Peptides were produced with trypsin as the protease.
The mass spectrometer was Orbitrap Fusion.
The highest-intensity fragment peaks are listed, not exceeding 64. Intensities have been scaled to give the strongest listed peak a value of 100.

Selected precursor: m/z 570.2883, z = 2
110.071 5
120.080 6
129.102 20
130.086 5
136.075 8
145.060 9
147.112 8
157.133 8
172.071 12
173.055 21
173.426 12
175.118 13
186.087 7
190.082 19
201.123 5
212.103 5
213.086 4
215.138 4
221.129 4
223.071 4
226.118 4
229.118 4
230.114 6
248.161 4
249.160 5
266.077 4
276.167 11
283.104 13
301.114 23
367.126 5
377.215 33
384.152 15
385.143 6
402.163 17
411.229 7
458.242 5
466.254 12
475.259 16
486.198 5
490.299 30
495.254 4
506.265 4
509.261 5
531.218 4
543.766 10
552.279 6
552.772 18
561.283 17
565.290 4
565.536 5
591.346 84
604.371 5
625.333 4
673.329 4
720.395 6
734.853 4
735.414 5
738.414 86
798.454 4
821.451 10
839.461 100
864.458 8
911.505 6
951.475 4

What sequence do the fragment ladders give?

Precursor m/z 570.2883, charge 2+, neutral mass 1138.562 Da.

From a start of water plus a proton (19.018), the y ions read from the C-terminal end:
y1 175.118: +156.100 = R
y2 276.167: +101.049 = T
y3 377.215: +101.048 = T
y4 490.299: +113.084 = L/I
y5 591.346: +101.047 = T
y6 738.414: +147.068 = F
y7 839.461: +101.047 = T
MH+ minus the last y ion: 300.11 = maybe H + Y, or N + W; order not shown

The b ladder begins at 1.007 (a proton) and is read from the N-terminus:
b2 173.055: +172.048 = maybe D + G; order not shown
b3 301.114: +128.059 = Q
b4 402.163: +101.049 = T

From these steps alone: <172.048>QTFTLTTR. L stands for leucine or isoleucine, which have the same mass.

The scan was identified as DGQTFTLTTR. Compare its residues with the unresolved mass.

172.048 Da is DG, whose residues add up to 172.048.
Its calculated mass is 1138.562 Da, and the precursor gives 1138.562.

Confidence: 99%
Fragment ions: imm. F = 120.080 | a2 = 145.060 | b2 = 173.055 | y1 = 175.118 | GQ internal = 186.087 | QT-H2O internal = 212.103 | TL internal = 215.138 | QT internal = 230.114 | y2 = 276.167 | b3-H2O = 283.104 | b3 = 301.114 | y3 = 377.215 | b4-H2O = 384.152 | b4 = 402.163 | y7-H2O++ = 411.229 | y8-H2O++ = 475.259 | y4 = 490.299 | b5-H2O = 531.218 | parent-H2O++ = 561.283 | y5 = 591.346 | y6 = 738.414 | y7-H2O = 821.451 | y7 = 839.461